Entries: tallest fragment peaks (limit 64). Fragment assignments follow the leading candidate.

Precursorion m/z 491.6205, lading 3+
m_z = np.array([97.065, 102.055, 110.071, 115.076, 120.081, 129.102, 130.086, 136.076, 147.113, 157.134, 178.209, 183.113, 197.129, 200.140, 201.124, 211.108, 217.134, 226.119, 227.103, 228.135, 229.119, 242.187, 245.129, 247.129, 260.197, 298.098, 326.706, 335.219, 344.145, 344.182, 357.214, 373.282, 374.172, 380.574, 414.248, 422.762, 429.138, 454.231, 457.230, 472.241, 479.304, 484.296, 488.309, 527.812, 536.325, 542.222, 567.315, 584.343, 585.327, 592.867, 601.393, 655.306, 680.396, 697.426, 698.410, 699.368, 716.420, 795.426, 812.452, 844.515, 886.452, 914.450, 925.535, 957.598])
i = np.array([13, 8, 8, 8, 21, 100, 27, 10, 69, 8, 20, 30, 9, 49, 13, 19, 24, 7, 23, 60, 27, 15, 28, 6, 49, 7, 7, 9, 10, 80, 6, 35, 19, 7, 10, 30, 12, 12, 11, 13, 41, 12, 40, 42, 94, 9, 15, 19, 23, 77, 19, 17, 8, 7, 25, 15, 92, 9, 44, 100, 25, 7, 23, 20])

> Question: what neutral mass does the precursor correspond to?
The m/z less the proton mass (1.00728), all multiplied by 3, is 1471.840 Da.

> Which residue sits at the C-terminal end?
Leucine or isoleucine, symbol L/I.

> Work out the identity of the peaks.
373.282 y3 +KLI; 488.309 y4 +N(deam); 716.420 y6 +EV; 844.515 y7 +K; 422.762 y7^2; 957.598 y8 +L; 479.304 y8^2; 680.396 y12^2; 201.124 b2 +LS; 698.410 y6-H2O; 414.248 y7-NH3^2; 527.812 y9-H2O^2; 183.113 b2-H2O; 344.145 int(EVN(deam)); 357.214 int(DLK); 472.241 int(KEVN(deam)); 102.055 E immonium

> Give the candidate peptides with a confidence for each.
LSISDLKEVN(deam)KLI
Match probability: 0.90

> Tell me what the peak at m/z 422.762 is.
The peak at m/z 422.762 is y7^2: the last 7 residues (KEVNKLI), charge 2+.

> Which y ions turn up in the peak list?
y3, y4, y6, y7, y8 and y12.